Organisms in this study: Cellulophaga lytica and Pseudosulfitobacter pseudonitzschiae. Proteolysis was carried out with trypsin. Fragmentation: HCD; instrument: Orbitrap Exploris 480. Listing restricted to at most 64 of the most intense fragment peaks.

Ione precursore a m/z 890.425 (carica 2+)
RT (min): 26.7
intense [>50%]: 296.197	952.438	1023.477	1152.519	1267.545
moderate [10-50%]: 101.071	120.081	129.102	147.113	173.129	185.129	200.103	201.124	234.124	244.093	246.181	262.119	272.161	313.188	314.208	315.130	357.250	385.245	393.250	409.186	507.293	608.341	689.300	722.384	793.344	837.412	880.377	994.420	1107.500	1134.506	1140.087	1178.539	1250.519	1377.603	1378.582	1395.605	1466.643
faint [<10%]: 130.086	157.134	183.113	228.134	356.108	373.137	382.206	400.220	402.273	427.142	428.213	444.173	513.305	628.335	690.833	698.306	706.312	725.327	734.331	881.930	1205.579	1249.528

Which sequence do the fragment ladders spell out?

The precursor's neutral mass is 1778.835 Da, given m/z 890.425 and charge 2+.

In the y series, reading runs from the C-terminus and begins at water plus a proton (19.018):
y1 147.113: +128.095 = K
y2 246.181: +99.068 = V
y3 393.250: +147.069 = F
y4 507.293: +114.043 = N
y5 608.341: +101.048 = T
y6 722.384: +114.043 = N
y7 837.412: +115.028 = D
y8 952.438: +115.026 = D
y9 1023.477: +71.039 = A
y10 1152.519: +129.042 = E
y11 1267.545: +115.026 = D
y12 1395.605: +128.060 = Q
y13 1466.643: +71.038 = A
Gap from the last y ion to MH+: 313.20 = a stretch that the mass alone does not identify

We read the b series from the N-terminus, starting from a proton (1.007):
b2 201.124: +200.117 = tentatively L/I + S, or T + V, order unknown
b3 314.208: +113.084 = L/I
b4 385.245: +71.037 = A
b5 513.305: +128.060 = Q
b6 628.335: +115.030 = D

Putting the steps together: <200.117>LAQDEADDNTNFVK. This is not a full sequence. Mass does not tell L from I, so L stands for either.

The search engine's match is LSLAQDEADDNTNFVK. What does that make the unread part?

- LS: calculated 200.116, observed 200.117
The whole peptide comes to 1778.832 Da, against 1778.835 measured.

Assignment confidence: 99%
Peak labels: 101.07 imm(Q), 120.08 imm(F), 129.10 y1-H2O, 130.09 y1-NH3, 147.11 y1, 157.13 int LA-CO, 173.13 a2, 183.11 b2-H2O, 185.13 int LA, 200.10 int AQ, 201.12 b2, 234.12 int NF-CO, 244.09 int QD, 246.18 y2, 262.12 int NF, 272.16 int SLA, 296.20 b3-H2O, 313.19 int LAQ, 314.21 b3, 315.13 int AQD, 357.25 a4, 373.14 int QDE, 385.25 b4, 393.25 y3, 400.22 int SLAQ, 428.21 int LAQD, 444.17 int AQDE, 507.29 y4, 513.31 b5, 608.34 y5, 628.34 b6, 689.30 y12-H2O²⁺, 698.31 y12²⁺, 722.38 y6, 837.41 y7, 952.44 y8, 1023.48 y9, 1134.51 y10-H2O, 1152.52 y10, 1249.53 y11-H2O, 1250.52 y11-NH3, 1267.55 y11, 1377.60 y12-H2O, 1378.58 y12-NH3, 1395.61 y12, 1466.64 y13